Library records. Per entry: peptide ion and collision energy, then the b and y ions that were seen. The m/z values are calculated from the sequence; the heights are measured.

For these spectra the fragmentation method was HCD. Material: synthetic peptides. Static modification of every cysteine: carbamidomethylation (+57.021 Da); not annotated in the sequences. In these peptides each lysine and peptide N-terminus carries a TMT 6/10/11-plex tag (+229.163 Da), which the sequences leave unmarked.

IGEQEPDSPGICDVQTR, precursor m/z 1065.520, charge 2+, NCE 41
[175.119,30] <y1>
[276.167,9] <y2>
[343.254,39] <b1>
[400.276,24] <b2>
[404.225,12] <y3>
[503.294,100] <y4>
[529.318,54] <b3>
[618.321,9] <y5>
[624.288,2] <y11^2+>
[657.377,40] <b4>
[778.351,7] <y6>
[786.419,41] <b5>
[883.472,2] <b6>
[891.435,3] <y7>
[948.457,11] <y8>
[998.499,24] <b7>
[1045.510,16] <y9>
[1085.531,11] <b8>
[1132.542,44] <y10>
[1239.605,4] <b10>
[1344.621,14] <y12>

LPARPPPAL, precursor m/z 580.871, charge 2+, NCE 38
[132.102,2] <y1>
[300.192,12] <y3>
[334.226,12] <b4^2+>
[343.254,100] <b1>
[382.753,3] <b5^2+>
[397.245,41] <y4>
[409.748,1] <y8^2+>
[431.279,4] <b6^2+>
[440.307,1] <b2>
[479.805,7] <b7^2+>
[494.297,58] <y5>
[511.344,9] <b3>
[515.324,9] <b8^2+>
[667.445,12] <b4>
[721.436,2] <y7>
[818.488,89] <y8>

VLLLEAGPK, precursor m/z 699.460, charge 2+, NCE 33
[329.239,100] <b1>
[376.276,12] <y1>
[422.260,1] <y6^2+>
[442.323,91] <b2>
[473.328,59] <y2>
[530.350,88] <y3>
[555.407,92] <b3>
[601.387,86] <y4>
[668.491,59] <b4>
[730.430,66] <y5>
[797.533,64] <b5>
[843.514,56] <y6>
[868.570,39] <b6>
[925.592,24] <b7>
[956.598,36] <y7>
[1069.682,42] <y8>

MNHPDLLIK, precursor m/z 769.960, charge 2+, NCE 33
[361.211,17] <b1>
[376.276,53] <y1>
[412.700,4] <b5^2+>
[469.242,4] <b6^2+>
[475.254,36] <b2>
[489.360,24] <y2>
[525.784,4] <b7^2+>
[532.837,4] <y7^2+>
[589.858,3] <y8^2+>
[602.444,13] <y3>
[612.313,65] <b3>
[715.528,41] <y4>
[824.392,33] <b5>
[830.555,6] <y5>
[927.608,100] <y6>
[937.476,10] <b6>
[1050.560,20] <b7>
[1064.667,10] <y7>
[1163.644,19] <b8>
[1178.709,14] <y8>

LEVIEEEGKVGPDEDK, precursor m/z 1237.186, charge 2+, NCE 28
[343.254,13] <b1>
[376.276,100] <y1>
[472.297,25] <b2>
[491.303,13] <y2>
[571.365,23] <b3>
[620.345,42] <y3>
[673.390,2] <y8^2+>
[684.449,20] <b4>
[701.901,13] <y9^2+>
[743.432,3] <b9^2+>
[766.422,4] <y10^2+>
[792.966,6] <b10^2+>
[813.492,19] <b5>
[821.477,3] <b11^2+>
[830.943,8] <y11^2+>
[832.425,17] <y5>
[889.446,56] <y6>
[895.465,5] <y12^2+>
[927.517,21] <b13^2+>
[942.535,16] <b6>
[952.007,5] <y13^2+>
[988.515,24] <y7>
[992.038,4] <b14^2+>
[1001.541,9] <y14^2+>
[1049.551,27] <b15^2+>
[1066.062,8] <y15^2+>
[1071.577,19] <b7>
[1128.599,3] <b8>
[1345.773,6] <y8>
[1402.794,23] <y9>
[1485.856,27] <b9>
[1531.837,8] <y10>
[1584.925,25] <b10>
[1641.946,9] <b11>
[1660.879,9] <y11>
[1789.922,7] <y12>
[1854.026,12] <b13>
[1903.006,5] <y13>

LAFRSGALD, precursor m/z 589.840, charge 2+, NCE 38
[134.045,5] <y1>
[247.129,42] <y2>
[343.254,42] <b1>
[359.234,47] <b4^2+>
[402.750,6] <b5^2+>
[414.291,31] <b2>
[431.261,15] <b6^2+>
[466.779,87] <b7^2+>
[523.321,100] <b8^2+>
[561.360,28] <b3>
[618.321,13] <y6>
[765.389,15] <y7>
[836.426,68] <y8>
[861.514,11] <b6>
[932.552,19] <b7>